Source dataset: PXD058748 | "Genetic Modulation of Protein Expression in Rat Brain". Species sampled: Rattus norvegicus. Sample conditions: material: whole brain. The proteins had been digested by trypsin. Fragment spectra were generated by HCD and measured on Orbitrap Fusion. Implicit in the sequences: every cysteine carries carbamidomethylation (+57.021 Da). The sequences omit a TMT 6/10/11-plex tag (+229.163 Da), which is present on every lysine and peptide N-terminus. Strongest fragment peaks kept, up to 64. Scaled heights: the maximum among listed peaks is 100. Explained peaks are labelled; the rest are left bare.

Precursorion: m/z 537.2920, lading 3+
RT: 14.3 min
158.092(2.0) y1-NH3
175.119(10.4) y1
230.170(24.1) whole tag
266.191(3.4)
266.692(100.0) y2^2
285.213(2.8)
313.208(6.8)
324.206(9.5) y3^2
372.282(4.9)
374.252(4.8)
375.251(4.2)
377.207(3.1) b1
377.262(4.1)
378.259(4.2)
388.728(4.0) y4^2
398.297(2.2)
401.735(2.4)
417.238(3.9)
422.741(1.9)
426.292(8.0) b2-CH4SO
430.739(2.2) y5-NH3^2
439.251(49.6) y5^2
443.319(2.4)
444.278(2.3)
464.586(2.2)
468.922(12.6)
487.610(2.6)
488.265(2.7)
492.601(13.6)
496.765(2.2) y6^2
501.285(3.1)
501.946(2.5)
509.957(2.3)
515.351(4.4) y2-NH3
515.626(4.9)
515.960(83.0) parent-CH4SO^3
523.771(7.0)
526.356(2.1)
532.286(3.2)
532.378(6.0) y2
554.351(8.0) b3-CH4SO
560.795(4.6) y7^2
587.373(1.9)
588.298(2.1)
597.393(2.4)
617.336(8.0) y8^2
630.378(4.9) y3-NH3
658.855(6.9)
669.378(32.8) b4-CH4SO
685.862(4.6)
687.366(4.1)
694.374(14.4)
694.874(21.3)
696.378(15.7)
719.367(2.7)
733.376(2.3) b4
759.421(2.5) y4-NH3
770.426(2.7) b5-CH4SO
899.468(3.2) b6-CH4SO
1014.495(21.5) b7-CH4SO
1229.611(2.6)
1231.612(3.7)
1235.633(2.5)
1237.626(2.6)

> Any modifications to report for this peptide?
Yes, the following: oxidation on M1.

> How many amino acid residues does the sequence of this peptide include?
9 residues.

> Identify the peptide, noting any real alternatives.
{"M[Oxidation]LQDTEDKR": "near certain, 99%"}

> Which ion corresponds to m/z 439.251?
Assignment for m/z 439.251: y5^2, i.e. the last 5 residues (TEDKR), charge 2+.